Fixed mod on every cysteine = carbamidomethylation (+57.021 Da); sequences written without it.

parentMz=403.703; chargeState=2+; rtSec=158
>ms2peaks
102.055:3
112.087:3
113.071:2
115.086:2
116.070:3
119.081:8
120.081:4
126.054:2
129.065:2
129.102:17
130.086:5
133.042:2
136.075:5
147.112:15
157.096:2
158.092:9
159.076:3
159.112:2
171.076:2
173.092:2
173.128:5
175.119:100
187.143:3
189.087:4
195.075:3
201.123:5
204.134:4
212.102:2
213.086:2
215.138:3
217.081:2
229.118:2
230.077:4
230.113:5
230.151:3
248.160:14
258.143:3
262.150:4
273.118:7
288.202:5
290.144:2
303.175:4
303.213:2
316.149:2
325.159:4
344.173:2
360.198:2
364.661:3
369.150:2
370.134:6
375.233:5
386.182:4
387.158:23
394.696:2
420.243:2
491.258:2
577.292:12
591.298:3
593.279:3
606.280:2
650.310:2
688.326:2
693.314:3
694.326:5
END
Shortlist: {"TQSDLSR": "65%", "another sequence or form": "35%"}
Matched peaks: y1 (175.119), y5 (577.292), y1-NH3 (158.092), y3 (375.233), b2 (230.113), y2 (262.150), imm. R-NH3 (112.087), y6-NH3 (688.326), b2-H2O (212.102), precursor-H2O^2 (394.696), b2-NH3 (213.086), y6-H2O^2 (344.173), internal SDL (316.149)

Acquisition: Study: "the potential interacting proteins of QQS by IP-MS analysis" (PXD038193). Sample source (organism): Arabidopsis thaliana. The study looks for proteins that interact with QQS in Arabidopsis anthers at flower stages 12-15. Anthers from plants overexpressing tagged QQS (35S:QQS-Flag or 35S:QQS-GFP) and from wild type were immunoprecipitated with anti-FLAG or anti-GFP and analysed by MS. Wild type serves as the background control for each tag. Conditions of this sample: material: anthers; time: flower stage 12-15; genotype: QQS overexpression (35S:QQS-Flag); extract: anti-FLAG immunoprecipitation. Protease for the digest: trypsin. Run on LTQ, fragmented with HCD.